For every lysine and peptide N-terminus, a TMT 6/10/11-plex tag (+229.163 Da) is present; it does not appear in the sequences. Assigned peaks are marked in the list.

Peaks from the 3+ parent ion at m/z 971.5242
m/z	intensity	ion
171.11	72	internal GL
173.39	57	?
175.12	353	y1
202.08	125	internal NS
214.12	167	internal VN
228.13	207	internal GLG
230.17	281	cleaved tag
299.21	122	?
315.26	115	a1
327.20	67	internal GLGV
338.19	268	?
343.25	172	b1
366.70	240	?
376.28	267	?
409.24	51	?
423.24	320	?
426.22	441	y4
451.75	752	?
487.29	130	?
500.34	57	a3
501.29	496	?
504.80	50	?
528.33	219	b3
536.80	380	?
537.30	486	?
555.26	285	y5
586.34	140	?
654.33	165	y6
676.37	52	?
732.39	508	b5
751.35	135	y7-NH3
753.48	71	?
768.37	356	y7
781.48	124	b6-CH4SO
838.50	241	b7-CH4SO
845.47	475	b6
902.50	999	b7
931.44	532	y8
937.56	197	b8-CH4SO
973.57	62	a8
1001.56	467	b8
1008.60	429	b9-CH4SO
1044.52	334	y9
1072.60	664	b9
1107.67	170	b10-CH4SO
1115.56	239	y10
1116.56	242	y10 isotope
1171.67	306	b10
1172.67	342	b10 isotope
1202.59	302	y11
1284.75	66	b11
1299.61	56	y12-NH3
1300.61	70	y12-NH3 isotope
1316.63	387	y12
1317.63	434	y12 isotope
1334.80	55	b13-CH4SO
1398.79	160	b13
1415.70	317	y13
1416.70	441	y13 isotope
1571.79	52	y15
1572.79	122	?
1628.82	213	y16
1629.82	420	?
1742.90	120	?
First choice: IGQM[Oxidation]GLGVAVLGGVVNSALYNVEGGHR [high]
Monoisotopic mass: 2911.5541 Da | Mass error: -1.1 ppm | Intensity explained: 73% | Protein's organism: Drosophila melanogaster | Order not shown by the fragments: G2-Q3, M4-G5, G24-H26

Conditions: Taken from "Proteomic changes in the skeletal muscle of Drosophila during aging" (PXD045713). The sample originates from Drosophila melanogaster. Experimental condition: run type: fraction series; strain: w1118; material: thorax (skeletal muscle), male; mixed conditions: age 1 week and 8 weeks; fraction: 10. Cleaved with trypsin. Fragmentation: HCD; instrument: Orbitrap Fusion.